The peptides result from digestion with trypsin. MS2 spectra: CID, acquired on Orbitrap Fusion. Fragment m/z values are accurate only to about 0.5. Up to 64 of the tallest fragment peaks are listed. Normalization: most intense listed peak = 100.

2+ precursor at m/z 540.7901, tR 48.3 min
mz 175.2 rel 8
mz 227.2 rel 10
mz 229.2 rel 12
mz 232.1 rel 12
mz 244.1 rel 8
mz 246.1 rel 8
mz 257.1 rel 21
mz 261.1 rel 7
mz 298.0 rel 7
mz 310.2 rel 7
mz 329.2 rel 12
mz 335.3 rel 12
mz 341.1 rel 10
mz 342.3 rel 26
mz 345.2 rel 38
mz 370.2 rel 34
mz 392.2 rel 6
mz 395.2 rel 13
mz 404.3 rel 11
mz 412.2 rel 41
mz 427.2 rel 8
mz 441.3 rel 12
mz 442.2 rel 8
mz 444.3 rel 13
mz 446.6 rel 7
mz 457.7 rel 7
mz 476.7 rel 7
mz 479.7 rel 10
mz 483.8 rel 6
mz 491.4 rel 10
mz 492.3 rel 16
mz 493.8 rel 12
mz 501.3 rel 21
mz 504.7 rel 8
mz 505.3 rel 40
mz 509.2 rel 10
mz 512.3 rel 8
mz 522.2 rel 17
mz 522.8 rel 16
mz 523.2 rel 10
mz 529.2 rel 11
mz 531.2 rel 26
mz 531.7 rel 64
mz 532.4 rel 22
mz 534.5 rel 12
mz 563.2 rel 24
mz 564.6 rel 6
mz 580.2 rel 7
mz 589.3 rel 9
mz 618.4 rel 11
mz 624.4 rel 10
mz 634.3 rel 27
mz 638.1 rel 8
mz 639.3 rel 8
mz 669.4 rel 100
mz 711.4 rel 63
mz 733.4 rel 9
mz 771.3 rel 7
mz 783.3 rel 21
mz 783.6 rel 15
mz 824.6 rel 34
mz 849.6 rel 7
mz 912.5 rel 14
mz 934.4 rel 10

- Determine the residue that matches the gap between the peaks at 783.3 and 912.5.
  The gap is 129.2, which matches glutamate (E), residue mass 129.0.

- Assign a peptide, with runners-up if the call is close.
  APENPAGVIGR, probability 99%

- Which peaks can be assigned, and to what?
  175.2  y1
232.1  y2
345.2  y3
444.3  y4
501.3  y5
669.4  y7
335.3  y7²⁺
783.3  y8
392.2  y8²⁺
912.5  y9
505.3  y10²⁺
298.0  b3
412.2  b4
509.2  b5
580.2  b6
849.6  b9
427.2  y4-NH3
395.2  b4-NH3
563.2  b6-NH3
531.7  precursor-H2O²⁺